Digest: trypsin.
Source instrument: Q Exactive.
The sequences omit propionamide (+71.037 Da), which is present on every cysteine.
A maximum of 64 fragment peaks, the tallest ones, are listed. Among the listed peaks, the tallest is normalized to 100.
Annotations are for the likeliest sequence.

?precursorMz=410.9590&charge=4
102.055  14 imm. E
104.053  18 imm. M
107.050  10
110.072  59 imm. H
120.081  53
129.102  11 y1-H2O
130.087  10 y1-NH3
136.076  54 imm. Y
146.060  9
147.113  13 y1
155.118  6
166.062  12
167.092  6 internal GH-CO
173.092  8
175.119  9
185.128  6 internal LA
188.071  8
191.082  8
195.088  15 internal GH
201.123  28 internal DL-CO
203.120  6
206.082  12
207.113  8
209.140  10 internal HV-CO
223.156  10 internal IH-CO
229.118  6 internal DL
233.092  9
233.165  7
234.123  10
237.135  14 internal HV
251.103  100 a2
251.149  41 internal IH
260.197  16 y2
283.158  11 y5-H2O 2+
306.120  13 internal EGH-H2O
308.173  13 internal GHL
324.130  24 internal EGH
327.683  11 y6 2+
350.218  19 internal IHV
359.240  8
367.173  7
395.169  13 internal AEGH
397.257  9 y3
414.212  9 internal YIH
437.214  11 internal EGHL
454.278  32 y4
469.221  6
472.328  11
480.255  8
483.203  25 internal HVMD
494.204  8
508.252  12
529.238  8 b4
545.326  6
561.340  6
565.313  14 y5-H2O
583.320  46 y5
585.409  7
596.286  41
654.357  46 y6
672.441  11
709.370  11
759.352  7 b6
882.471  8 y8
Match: DYIHVMDLAEGHLK
Conf.: 99%
Mods: none
Molecular formula: C73H113N19O22S
Monoisotopic mass: 1639.8028 Da
Mass error: +2.5 ppm
Bonds covered: 8 of 13
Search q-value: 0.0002
Precursor neutral mass: 1639.807 Da